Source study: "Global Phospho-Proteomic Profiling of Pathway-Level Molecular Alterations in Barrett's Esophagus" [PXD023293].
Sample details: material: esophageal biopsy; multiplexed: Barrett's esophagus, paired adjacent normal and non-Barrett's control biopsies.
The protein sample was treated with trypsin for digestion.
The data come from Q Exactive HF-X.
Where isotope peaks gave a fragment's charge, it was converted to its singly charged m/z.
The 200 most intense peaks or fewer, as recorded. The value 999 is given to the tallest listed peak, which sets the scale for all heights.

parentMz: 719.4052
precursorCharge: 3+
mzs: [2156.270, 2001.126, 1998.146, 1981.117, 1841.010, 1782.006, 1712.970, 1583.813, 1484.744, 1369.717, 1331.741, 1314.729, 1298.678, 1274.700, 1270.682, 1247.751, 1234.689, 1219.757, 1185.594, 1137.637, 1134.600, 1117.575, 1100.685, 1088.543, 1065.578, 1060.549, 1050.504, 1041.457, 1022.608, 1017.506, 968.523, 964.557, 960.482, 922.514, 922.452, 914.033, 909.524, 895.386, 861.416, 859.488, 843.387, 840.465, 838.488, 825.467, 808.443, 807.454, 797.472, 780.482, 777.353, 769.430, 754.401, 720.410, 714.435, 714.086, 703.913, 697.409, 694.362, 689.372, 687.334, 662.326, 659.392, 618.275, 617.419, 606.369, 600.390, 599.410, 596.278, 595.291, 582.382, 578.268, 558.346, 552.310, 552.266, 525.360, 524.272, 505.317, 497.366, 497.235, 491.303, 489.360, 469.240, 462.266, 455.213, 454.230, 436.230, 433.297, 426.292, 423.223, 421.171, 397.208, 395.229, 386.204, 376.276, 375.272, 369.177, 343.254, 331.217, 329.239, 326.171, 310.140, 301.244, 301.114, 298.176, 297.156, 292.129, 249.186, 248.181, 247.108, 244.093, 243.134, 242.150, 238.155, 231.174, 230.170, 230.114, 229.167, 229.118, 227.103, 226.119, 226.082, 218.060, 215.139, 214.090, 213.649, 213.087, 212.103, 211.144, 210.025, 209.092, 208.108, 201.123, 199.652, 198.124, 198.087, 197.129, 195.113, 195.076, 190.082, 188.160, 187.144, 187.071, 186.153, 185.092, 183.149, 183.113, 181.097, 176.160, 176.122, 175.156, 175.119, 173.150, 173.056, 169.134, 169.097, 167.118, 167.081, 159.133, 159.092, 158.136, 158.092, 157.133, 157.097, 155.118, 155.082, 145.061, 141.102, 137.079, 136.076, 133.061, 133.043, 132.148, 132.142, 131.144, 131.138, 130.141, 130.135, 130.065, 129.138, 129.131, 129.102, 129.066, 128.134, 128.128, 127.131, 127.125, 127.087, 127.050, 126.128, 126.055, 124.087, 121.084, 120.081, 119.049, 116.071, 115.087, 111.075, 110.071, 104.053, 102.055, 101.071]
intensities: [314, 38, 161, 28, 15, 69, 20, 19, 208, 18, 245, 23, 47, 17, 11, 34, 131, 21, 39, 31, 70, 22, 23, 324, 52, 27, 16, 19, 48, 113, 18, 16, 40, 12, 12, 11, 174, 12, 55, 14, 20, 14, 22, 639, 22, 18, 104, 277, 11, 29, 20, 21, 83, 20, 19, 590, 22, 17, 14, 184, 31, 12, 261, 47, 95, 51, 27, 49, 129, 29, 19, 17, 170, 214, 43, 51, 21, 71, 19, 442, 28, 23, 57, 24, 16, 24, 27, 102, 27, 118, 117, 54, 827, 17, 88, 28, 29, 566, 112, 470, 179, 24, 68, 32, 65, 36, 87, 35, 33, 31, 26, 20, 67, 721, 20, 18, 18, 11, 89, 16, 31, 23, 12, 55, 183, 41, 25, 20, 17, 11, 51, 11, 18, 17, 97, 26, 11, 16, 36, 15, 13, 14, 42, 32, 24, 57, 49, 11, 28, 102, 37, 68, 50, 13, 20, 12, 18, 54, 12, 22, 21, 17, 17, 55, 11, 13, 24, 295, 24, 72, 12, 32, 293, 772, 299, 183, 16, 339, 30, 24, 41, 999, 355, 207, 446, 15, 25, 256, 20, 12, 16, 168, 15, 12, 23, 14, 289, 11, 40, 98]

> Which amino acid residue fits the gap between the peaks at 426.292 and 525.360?
A difference of 99.068 is observed; it matches valine (V), residue mass 99.068.

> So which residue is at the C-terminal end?
Lysine, i.e. K.

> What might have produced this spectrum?
(+229.16)-VPVGDQPPDIEYQIK(+229.16)
ID confidence: 99%
Could also be: none found

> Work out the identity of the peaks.
immonium Q 101.07 | immonium E 102.06 | reporter ion 126.13 | reporter ion 127.13 | reporter ion 127.13 | reporter ion 128.13 | reporter ion 128.13 | internal VG-CO 129.10 | reporter ion 129.13 | reporter ion 129.14 | reporter ion 130.14 | reporter ion 130.14 | reporter ion 131.14 | reporter ion 131.14 | reporter ion 13C 132.14 | reporter ion 13C 132.15 | immonium Y 136.08 | immonium Y 13C 137.08 | internal GD-CO 145.06 | internal VG 157.10 | internal PP-CO 167.12 | internal PV-CO 169.13 | internal GD 173.06 | internal PD-CO 185.09 | internal PP 195.11 | internal PV 197.13 | internal QP-CO 198.12 | internal DI-CO 201.12 | internal PD 213.09 | internal PD 13C 214.09 | internal IE-CO 215.14 | internal QP 226.12 | internal DI 229.12 | cleaved tag 230.17 | cleaved tag 13C 231.17 | internal QI 242.15 | internal IE 243.13 | internal DQ 244.09 | internal YQ 292.13 | internal GDQ 301.11 | a1+ 301.24 | internal PPD 310.14 | internal PDI 326.17 | b1+ 329.24 | internal PVGD 369.18 | y1+ 376.28 | internal EYQ 421.17 | internal PPDI 423.22 | b2+ 426.29 | internal PDIE 455.21 | y2+ 489.36 | internal PVGDQ 497.24 | a3+ 497.37 | b3+ 525.36 | internal PPDIE 552.27 | b4+ 582.38 | y3-H2O+ 599.41 | y3-NH3+ 600.39 | y3+ 617.42 | internal PDIEY 618.28 | b5+ 697.41 | y4+ 780.48 | a6+ 797.47 | b6-H2O+ 807.45 | b6-NH3+ 808.44 | b6+ 825.47 | y5+ 909.52 | b7+ 922.51 | y6+ 1022.61 | b9-NH3+ 1117.58 | b9+ 1134.60 | y7+ 1137.64 | y8+ 1234.69 | y9+ 1331.74

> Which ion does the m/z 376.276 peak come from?
The peak at m/z 376.276 comes from y1+, that is, the last residue (K), charge 1+.

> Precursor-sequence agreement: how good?
Theory gives m/z 719.4050; the error is then +0.3 ppm.

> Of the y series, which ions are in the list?
y1, y2, y3, y4, y5, y6, y7, y8 and y9.

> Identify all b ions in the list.
b1, b2, b3, b4, b5, b6, b7 and b9.